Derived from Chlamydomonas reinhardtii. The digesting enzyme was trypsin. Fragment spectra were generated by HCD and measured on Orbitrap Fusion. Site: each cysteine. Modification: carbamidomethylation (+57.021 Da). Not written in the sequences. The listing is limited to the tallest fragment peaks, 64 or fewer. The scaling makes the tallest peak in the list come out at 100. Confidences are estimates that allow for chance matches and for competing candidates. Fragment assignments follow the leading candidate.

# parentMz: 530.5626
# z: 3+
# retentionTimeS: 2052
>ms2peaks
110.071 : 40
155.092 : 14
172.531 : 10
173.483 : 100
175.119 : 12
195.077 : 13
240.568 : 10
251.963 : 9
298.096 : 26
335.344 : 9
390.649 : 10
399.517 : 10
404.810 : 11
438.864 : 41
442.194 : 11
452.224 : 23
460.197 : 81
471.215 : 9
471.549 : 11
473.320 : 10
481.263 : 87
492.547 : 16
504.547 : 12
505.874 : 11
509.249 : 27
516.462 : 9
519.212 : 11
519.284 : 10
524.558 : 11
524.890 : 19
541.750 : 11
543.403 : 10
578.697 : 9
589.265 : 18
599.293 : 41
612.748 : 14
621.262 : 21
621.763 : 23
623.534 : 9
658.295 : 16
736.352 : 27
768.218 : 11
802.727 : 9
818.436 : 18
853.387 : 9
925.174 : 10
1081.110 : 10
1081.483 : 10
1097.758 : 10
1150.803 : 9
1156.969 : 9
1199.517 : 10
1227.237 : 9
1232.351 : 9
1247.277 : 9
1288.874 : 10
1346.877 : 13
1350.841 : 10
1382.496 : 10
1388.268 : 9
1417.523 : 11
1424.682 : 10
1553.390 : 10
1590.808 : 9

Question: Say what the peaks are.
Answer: 110.071 (H immonium) | 175.119 (y1) | 195.077 (b2-NH3) | 442.194 (y6 2+) | 452.224 (y3) | 460.197 (y10 3+) | 492.547 (y11 3+) | 524.558 (p-H2O 3+) | 524.890 (p-NH3 3+) | 589.265 (y9-CH4SO 2+) | 599.293 (y4) | 612.748 (y9-NH3 2+) | 621.262 (y9 2+) | 621.763 (y9 2+ M+1) | 736.352 (y5) | 1081.483 (y8)

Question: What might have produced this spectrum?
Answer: NPHCPTM[Oxidation]HFNYR (99%)